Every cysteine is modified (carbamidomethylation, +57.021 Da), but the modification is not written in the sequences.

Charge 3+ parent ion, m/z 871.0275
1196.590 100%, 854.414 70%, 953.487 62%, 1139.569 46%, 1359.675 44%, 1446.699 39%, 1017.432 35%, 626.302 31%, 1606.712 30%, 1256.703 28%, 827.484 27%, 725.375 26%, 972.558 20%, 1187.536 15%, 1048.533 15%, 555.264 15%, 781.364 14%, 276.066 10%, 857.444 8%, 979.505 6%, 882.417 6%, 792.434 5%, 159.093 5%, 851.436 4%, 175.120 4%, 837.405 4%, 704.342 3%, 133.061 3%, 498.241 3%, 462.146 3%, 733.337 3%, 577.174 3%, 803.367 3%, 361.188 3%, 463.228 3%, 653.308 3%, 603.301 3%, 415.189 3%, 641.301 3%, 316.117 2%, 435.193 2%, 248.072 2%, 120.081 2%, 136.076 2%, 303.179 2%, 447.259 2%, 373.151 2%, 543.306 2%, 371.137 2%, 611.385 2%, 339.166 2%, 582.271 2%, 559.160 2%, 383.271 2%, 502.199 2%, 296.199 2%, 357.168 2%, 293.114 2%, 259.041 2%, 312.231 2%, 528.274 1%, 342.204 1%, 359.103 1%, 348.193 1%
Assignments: 136.076 = Y immonium; 159.093 = W immonium; 175.120 = y1; 248.072 = a2; 276.066 = b2; 316.117 = internal DAE; 361.188 = y3; 373.151 = internal WDA; 462.146 = b3; 498.241 = y4; 502.199 = internal WDAE; 555.264 = y5; 559.160 = b4-H2O; 577.174 = b4; 626.302 = y6; 725.375 = y7; 854.414 = y8; 953.487 = y9; 1139.569 = y10; 1196.590 = y11; 1446.699 = y13; 1606.712 = y14
Interpretation: DCWDAEVECSYGWVEVAGHADR, 99%
Modifications: only the fixed ones | Calculated mass: 2610.0540 Da | Explained intensity: 61% | Observed mass: 2610.061 Da

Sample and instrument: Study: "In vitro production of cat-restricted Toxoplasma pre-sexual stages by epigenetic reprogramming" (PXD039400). The study's record names Homo sapiens and Toxoplasma gondii RH. Sample details: strain: RH AP2XII-1 mAID / AP2XI-2 mAID; material: infected human foreskin fibroblast cells; genotype: AP2XII-1 and AP2XI-2 conditional double knockdown (auxin-inducible degron); treatment: indole-3-acetic acid (AP2 depletion); time: 48 h; medium: DMEM with 10% fetal bovine serum. The enzyme used for digestion was trypsin. Data were collected on Q Exactive HF.